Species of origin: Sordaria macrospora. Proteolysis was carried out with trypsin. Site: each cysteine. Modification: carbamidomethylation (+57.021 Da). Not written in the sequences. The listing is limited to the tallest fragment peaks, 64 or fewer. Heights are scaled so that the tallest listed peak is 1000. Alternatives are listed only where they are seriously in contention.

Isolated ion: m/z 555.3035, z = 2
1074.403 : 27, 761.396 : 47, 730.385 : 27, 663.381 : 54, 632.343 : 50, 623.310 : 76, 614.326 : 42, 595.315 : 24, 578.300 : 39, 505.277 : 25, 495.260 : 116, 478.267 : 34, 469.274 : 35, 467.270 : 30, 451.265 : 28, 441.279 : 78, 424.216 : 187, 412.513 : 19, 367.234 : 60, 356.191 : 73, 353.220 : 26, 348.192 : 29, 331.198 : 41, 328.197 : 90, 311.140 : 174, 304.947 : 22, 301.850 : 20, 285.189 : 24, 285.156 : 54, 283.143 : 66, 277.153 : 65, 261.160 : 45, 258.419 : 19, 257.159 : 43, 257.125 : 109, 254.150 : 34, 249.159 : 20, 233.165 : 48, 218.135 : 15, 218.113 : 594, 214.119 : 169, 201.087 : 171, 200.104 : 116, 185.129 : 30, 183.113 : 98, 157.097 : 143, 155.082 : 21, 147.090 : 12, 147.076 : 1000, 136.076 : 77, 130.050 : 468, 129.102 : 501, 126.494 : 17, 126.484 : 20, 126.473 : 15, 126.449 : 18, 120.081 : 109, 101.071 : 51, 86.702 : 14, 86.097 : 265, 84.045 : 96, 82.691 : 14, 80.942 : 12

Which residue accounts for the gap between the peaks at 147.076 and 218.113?
Subtraction gives 71.037, which matches the residue mass of alanine (A) (71.037).

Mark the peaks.
y1 +Q at 147.076, y2 +A at 218.113, y3 +L at 331.198, y4 +F at 478.267, b2 +GV at 157.097, b3 +G at 214.119, b4 +A at 285.156, b5 +A at 356.191, b6 +L at 469.274, b7 +Y at 632.343, y1-NH3 at 130.050, y2-H2O at 200.104, y2-NH3 at 201.087, b6-H2O at 451.265, b7-H2O at 614.326, b8-H2O at 761.396, a2 at 129.102, a4 at 257.159, a5 at 328.197, a6 at 441.279, internal AL at 185.129, internal FL-CO at 233.165, internal LY-CO at 249.159, internal FL at 261.160, internal LY at 277.153, internal YF-CO at 283.143, internal YF at 311.140, internal ALY at 348.192, internal ALYF at 495.260, imm. Q-NH3 at 84.045, imm. L/I at 86.097, imm. Q at 101.071, imm. F at 120.081, imm. Y at 136.076

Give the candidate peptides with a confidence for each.
GVGAALYFLAQ
Match confidence: 0.99

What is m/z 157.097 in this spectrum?
That's b2 at m/z 157.097, in other words the first 2 residues (GV), charge 1+.

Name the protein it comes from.
NMDA receptor-regulated protein 1 (SMACR_03026, A0A8S8ZTY5), residues 365 to 375.